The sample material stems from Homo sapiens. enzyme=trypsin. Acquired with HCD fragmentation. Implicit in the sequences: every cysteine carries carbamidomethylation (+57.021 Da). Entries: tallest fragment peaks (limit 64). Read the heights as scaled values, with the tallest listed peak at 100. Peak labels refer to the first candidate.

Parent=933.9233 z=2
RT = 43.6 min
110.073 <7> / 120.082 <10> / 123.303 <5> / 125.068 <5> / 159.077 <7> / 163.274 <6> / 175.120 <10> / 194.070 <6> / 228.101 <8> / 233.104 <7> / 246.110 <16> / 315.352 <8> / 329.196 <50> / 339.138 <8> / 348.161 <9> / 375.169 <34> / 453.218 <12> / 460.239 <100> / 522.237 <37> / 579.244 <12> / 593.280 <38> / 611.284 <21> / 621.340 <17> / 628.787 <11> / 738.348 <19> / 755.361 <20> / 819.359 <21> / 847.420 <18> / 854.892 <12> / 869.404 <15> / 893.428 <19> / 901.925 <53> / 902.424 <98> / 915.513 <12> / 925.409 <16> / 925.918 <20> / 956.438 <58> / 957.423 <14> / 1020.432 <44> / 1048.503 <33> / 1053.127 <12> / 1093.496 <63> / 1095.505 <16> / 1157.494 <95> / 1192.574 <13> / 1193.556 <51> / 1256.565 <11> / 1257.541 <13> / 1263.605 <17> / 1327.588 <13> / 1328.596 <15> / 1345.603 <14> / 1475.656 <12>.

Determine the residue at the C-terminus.
Arginine, symbol R.

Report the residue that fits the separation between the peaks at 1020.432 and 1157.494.
The gap is 137.062, which matches histidine (H), residue mass 137.059.

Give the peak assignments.
175.120 = y1 | 329.196 = y3 | 460.239 = y4 | 819.359 = y7 | 1020.432 = y9 | 1157.494 = y10 | 579.244 = y10++ | 1256.565 = y11 | 628.787 = y11++ | 1327.588 = y12 | 854.892 = y15++ | 159.077 = b2 | 246.110 = b3 | 611.284 = b6 | 847.420 = b8 | 1048.503 = b10 | 755.361 = y7-CH4SO | 869.404 = y8-CH4SO | 956.438 = y9-CH4SO | 1093.496 = y10-CH4SO | 1263.605 = y12-CH4SO | 228.101 = b3-H2O | 375.169 = b4-H2O | 522.237 = b5-H2O | 593.280 = b6-H2O | 901.925 = p-CH4SO++ | 925.409 = p-NH3++ | 453.218 = ASFF internal | 110.073 = H immonium | 120.082 = F immonium | 902.424 = p-CH4SO++ isotope | 925.918 = p-NH3++ isotope | 1328.596 = y12 isotope

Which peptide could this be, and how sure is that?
{"SASFFAVHSNPM(ox)DMPGR": "secure"}

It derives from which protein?
Folliculin-interacting protein 1 (FNIP1, Q8TF40), residues 230 to 246.

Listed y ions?
y1, y3, y4, y7, y9, y10, y11, y12 and y15.

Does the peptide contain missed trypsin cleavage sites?
Zero.

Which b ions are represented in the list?
b2, b3, b6, b8 and b10.